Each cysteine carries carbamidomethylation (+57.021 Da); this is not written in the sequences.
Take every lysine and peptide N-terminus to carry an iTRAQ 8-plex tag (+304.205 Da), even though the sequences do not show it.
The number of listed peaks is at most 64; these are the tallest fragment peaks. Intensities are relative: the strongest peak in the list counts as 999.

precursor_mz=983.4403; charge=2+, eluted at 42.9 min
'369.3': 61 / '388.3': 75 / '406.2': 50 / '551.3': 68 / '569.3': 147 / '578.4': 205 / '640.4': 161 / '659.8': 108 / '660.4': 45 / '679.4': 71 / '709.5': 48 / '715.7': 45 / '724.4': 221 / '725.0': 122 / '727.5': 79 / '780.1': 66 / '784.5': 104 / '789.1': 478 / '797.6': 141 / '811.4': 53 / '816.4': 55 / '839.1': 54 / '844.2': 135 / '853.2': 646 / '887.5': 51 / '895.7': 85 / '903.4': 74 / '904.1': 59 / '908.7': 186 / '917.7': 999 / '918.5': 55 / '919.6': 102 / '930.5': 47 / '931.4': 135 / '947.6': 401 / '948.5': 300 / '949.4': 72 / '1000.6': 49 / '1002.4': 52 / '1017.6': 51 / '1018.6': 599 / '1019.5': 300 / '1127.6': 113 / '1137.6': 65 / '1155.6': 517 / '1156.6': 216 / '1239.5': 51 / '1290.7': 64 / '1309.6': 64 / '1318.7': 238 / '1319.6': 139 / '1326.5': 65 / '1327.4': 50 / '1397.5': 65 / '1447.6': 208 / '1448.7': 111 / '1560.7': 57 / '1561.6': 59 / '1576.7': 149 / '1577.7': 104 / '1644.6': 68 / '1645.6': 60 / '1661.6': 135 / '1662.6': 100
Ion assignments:
917.7: b13^2
853.2: b12^2
1018.6: b7
1155.6: b8
789.1: b11^2
947.6: b6
948.5: y7
1318.7: b9
724.4: b10^2
1156.6: b8+i
1447.6: b10
578.4: b8^2
640.4: b3
1576.7: b11
569.3: b2
1319.6: b9+i
931.4: y7-NH3
1127.6: a8
1448.7: b10+i
659.8: b9^2
784.5: b5
1577.7: b11+i
919.6: a6
727.5: b4
949.4: y7+i
551.3: b2-H2O
1397.5: y12
1326.5: y11
1137.6: b8-H2O
1290.7: a9
1309.6: y11-NH3
1561.6: y13+i
1560.7: y13
811.4: y6
1002.4: y8-NH3
1239.5: y10
1327.4: y11+i
406.2: b1
1000.6: b7-H2O
709.5: b4-H2O
Peptide candidates:
1) TYASGYAHYEEQEN: 0.99
Molecular formula: C79[13C]7H120N21[15N]O31 | Calculated monoisotopic mass: 1964.8695 Da | Precursor mass error: -1.8 ppm | Explained intensity: 78% | Bonds covered: 13 of 13 | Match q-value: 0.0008 | Observed mass: 1964.866 Da | Residues the ladder does not order: none

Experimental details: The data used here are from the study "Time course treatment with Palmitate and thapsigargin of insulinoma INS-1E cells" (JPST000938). The sample was taken from Rattus rattus. Experimental condition: material: INS-1E insulinoma cells; strain: INS-1E. For digestion, trypsin was used. Fragmentation: CID; instrument: LTQ Orbitrap Velos. The fragment scans are low resolution (about ±0.5 m/z).